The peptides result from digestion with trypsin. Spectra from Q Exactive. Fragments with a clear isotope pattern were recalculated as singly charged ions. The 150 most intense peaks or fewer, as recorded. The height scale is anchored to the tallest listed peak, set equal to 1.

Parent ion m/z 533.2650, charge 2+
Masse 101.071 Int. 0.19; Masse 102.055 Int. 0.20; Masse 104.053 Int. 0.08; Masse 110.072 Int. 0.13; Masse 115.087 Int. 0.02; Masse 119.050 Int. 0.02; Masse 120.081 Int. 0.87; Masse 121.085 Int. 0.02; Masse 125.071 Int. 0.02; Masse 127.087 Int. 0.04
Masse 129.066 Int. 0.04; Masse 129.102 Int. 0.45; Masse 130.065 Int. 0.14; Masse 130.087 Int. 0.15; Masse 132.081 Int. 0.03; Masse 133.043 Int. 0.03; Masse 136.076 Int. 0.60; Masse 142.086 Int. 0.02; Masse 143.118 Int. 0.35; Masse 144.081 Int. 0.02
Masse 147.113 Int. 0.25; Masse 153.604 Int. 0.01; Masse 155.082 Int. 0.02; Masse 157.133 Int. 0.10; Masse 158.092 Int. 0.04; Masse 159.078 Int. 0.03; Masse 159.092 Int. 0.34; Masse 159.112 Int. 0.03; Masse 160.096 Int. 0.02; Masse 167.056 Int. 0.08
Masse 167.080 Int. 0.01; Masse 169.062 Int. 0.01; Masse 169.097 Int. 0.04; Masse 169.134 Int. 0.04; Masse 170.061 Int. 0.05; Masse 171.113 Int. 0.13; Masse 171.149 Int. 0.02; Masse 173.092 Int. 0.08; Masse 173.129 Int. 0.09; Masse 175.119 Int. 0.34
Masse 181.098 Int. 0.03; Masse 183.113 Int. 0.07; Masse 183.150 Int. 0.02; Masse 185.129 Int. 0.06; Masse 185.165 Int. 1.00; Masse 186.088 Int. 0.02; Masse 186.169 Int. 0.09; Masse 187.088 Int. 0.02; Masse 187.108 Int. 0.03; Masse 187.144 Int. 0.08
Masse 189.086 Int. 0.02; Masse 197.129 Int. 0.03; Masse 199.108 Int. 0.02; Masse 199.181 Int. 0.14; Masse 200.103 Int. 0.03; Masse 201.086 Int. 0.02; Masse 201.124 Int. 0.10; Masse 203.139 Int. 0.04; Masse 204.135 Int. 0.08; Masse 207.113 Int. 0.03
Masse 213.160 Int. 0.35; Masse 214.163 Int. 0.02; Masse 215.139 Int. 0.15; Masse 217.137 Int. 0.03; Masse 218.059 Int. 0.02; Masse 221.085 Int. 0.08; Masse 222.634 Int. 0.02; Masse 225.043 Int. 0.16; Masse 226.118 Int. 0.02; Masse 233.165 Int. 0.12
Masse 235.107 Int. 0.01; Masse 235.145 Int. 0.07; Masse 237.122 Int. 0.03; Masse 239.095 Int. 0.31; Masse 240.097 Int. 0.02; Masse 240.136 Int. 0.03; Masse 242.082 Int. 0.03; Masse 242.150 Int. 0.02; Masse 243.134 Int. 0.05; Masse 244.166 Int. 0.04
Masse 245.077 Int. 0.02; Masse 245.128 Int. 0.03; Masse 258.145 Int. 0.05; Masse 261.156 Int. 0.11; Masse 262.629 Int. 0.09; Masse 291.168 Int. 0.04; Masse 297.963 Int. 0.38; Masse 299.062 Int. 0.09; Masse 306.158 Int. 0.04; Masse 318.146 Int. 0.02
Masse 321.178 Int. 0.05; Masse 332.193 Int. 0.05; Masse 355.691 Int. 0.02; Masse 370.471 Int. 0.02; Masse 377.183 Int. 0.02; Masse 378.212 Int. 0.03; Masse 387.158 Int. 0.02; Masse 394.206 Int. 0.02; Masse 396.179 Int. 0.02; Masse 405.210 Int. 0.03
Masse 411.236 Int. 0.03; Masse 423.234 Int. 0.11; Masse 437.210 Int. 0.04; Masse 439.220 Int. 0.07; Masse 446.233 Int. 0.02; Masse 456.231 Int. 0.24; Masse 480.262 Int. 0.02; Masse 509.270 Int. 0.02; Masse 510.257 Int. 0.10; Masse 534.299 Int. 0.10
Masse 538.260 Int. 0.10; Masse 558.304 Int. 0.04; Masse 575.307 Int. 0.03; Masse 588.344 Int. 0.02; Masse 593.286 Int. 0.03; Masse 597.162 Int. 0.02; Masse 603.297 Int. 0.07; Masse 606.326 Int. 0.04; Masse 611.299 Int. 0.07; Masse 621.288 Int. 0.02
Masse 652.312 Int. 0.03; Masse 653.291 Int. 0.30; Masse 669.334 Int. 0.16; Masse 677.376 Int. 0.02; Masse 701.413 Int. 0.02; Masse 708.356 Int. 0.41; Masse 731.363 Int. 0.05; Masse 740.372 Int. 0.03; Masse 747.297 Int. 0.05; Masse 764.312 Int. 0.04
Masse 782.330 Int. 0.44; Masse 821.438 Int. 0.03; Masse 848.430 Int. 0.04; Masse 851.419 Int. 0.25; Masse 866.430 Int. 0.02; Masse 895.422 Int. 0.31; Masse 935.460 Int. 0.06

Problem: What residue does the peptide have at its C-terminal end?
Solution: Arginine, written R.

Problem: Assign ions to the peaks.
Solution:
102.055 → immonium E
120.081 → immonium F
121.085 → immonium F iso1
143.118 → a2
158.092 → y1-NH3
171.113 → b2
175.119 → y1
318.146 → y5-H2O^2
423.234 → y3
510.257 → b5-H2O
538.260 → y4
653.291 → y5
764.312 → y6-H2O
782.330 → y6
895.422 → y7

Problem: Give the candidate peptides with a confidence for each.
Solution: {"GLLEDDTFR": "99%"}